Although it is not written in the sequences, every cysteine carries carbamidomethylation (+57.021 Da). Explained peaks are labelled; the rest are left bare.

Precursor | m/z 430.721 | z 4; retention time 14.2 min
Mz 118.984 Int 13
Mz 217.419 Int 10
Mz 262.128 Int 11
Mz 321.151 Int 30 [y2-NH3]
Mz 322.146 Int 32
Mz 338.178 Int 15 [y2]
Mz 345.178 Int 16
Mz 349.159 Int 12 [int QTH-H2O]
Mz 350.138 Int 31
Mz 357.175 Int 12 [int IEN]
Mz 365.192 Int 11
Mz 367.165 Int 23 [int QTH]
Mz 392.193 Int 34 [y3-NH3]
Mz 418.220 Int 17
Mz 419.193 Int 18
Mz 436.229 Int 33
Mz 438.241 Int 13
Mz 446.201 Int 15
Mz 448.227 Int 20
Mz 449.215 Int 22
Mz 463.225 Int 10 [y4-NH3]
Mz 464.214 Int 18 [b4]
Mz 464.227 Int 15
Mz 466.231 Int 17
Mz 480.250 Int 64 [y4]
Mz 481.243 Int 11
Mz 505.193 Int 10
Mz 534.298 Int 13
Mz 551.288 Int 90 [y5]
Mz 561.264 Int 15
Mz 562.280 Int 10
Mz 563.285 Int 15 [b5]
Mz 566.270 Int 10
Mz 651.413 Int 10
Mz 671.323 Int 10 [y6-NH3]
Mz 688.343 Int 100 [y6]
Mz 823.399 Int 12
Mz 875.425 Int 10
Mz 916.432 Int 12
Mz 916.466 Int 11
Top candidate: PQTHVIENLHAAAYR (90%)
Formula: C76H118N24O22
Matched intensity: 51%
Precursor neutral mass: 1718.855 Da
Cleavage: one end was not made by the enzyme

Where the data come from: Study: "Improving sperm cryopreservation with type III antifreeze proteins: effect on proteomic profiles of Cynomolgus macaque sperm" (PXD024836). Enzyme: trypsin. Instrument = timsTOF Pro.